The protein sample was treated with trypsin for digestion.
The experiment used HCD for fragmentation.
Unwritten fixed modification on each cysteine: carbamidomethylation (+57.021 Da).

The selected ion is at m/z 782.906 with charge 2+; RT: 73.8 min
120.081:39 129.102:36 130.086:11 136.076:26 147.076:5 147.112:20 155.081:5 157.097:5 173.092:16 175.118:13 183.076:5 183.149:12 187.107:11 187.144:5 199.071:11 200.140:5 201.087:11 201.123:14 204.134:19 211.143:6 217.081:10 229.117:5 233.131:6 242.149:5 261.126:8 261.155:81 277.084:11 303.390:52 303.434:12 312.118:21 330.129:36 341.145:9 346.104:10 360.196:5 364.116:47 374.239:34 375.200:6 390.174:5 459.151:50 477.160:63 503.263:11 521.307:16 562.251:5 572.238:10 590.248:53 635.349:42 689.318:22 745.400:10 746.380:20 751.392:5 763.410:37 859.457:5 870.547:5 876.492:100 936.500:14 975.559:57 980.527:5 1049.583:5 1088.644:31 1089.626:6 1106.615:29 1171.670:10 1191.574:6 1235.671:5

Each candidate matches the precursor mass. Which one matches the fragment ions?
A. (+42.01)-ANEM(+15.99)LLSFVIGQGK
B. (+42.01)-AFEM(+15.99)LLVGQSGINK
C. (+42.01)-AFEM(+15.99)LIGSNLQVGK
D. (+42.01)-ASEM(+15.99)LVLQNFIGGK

Answer D: (+42.01)-ASEM(+15.99)LVLQNFIGGK. b and y ions matched to peaks: 2 for A, 6 for B, 4 for C and 17 for D.

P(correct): 99%
Peak annotations: imm F at 120.081, y1-H2O at 129.102, y1-NH3 at 130.086, y1 at 147.112, a2 at 173.092, b2-H2O at 183.076, y2-NH3 at 187.107, SE-H2O internal at 199.071, b2 at 201.087, y2 at 204.134, SE internal at 217.081, M(+15.99)L-CO internal at 233.131, LQ internal at 242.149, M(+15.99)L internal at 261.126, y3 at 261.155, EM(+15.99) internal at 277.084, b3-H2O at 312.118, b3 at 330.129, SEM(+15.99)-H2O internal at 346.104, M(+15.99)LV internal at 360.196, SEM(+15.99) internal at 364.116, y4 at 374.239, NFI internal at 375.200, QNF internal at 390.174, b4-H2O at 459.151, b4 at 477.160, LQNF internal at 503.263, y5 at 521.307, a5 at 562.251, b5-H2O at 572.238, b5 at 590.248, y6 at 635.349, b6 at 689.318, y7-NH3 at 746.380, y7 at 763.410, y8 at 876.492, y9 at 975.559, y10 at 1088.644, b10 at 1191.574, y11 at 1235.671